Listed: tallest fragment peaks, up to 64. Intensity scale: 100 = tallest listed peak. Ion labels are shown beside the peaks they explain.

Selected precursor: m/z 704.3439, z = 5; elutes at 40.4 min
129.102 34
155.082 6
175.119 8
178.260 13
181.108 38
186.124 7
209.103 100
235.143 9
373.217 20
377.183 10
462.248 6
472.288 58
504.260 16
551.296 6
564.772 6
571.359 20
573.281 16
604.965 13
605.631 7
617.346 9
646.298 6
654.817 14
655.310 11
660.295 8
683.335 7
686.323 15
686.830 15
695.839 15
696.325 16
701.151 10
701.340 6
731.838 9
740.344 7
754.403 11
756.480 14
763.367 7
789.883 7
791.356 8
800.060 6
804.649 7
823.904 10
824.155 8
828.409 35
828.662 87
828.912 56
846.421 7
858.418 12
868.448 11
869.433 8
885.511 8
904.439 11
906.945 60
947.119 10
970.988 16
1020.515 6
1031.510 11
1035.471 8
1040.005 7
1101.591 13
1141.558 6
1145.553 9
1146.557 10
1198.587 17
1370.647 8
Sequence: unidentified
Measured neutral mass: 3516.683 Da

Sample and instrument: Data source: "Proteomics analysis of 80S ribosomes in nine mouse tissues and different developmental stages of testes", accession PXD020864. Derived from Mus musculus. Sample details: material: brain; time: adult; extract: 80S ribosome (monosome) proteins. The enzyme used for digestion was trypsin. Spectra were recorded on Orbitrap Fusion Lumos using HCD fragmentation.